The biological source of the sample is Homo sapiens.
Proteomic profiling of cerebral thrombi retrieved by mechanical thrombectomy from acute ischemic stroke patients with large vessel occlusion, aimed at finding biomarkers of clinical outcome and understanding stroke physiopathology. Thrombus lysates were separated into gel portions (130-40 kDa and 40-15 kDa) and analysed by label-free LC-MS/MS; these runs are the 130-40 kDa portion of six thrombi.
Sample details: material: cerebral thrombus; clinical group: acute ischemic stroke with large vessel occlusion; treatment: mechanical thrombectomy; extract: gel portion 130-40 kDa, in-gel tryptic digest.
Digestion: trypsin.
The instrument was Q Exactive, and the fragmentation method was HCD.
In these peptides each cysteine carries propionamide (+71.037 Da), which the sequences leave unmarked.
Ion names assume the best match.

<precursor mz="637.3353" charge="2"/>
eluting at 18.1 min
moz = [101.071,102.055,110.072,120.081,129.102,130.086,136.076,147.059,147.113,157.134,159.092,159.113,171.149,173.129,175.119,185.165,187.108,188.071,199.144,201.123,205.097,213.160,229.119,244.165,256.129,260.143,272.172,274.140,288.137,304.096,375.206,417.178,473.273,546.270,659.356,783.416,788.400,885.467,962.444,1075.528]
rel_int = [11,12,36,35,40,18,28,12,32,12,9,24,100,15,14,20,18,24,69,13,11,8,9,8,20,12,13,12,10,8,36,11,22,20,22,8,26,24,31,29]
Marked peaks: 102.055 = immonium E, 129.102 = y(1)-H2O+, 130.086 = y(1)-NH3+, 147.113 = y(1)+, 171.149 = a(2)+, 185.165 = internal VL-CO, 199.144 = b(2)+, 213.160 = internal VL, 260.143 = y(2)-H2O+, 288.137 = internal LC, 304.096 = internal CE, 375.206 = y(3)+, 417.178 = internal LCE, 546.270 = y(5)+, 659.356 = y(6)+, 788.400 = y(7)+, 962.444 = y(8)+, 1075.528 = y(9)+
Interpretation: VVLCELGNPMK (high, 99%)
Modifications: only the fixed ones
Formula: C55H96N14O16S2
Cleavages seen: 7 of 10
Protein: Integrin alpha-IIb (ITGA2B, P08514)
Species: Homo sapiens
Order taken from the database: G7-N8, P9-M10